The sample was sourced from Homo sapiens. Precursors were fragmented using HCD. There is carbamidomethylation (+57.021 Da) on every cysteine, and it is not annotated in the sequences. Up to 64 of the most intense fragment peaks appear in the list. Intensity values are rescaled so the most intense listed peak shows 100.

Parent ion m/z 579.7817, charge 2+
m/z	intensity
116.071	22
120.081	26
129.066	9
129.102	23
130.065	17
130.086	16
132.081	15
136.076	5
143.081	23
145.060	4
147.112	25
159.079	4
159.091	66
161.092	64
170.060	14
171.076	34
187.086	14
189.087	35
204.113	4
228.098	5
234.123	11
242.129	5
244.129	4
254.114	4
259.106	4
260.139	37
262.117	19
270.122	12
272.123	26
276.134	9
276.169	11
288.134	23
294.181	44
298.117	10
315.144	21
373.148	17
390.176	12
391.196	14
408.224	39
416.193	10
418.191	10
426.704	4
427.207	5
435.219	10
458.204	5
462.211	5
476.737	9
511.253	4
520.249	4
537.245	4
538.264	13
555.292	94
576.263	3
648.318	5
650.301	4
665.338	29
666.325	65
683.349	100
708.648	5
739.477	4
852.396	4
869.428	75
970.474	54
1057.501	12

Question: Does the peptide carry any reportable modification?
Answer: No, none.

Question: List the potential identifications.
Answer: TSTWQFNFK (firm)

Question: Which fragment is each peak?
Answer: 120.08 (F immonium) | 129.10 (y1-H2O+) | 130.09 (y1-NH3+) | 147.11 (y1+) | 159.09 (W immonium) | 161.09 (a2+) | 171.08 (b2-H2O+) | 189.09 (b2+) | 234.12 (int(FN-CO)) | 260.14 (int(TW-CO)) | 262.12 (int(FN)) | 270.12 (int(TW-H2O)) | 272.12 (b3-H2O+) | 276.13 (int(QF)) | 276.17 (y2-H2O+) | 288.13 (int(TW)) | 294.18 (y2+) | 315.14 (int(WQ)) | 390.18 (int(QFN)) | 391.20 (y3-NH3+) | 408.22 (y3+) | 416.19 (int(TWQ)) | 426.70 (y6-NH3++) | 435.22 (y6++) | 458.20 (b4-H2O+) | 462.21 (int(WQF)) | 476.74 (y7-H2O++) | 520.25 (y8-H2O++) | 537.25 (int(QFNF)) | 538.26 (y4-NH3+) | 555.29 (y4+) | 666.33 (y5-NH3+) | 683.35 (y5+) | 852.40 (y6-NH3+) | 869.43 (y6+) | 970.47 (y7+) | 1057.50 (y8+)

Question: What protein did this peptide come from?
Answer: CCR4-NOT transcription complex subunit 7 (CNOT7, Q9UIV1), residues 92 to 100.

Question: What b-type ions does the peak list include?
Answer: b2.

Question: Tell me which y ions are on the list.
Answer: y1, y2, y3, y4, y5, y6, y7 and y8.

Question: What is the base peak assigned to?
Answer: m/z 683.349 corresponds to y5+, i.e. the last 5 residues (QFNFK), charge 1+.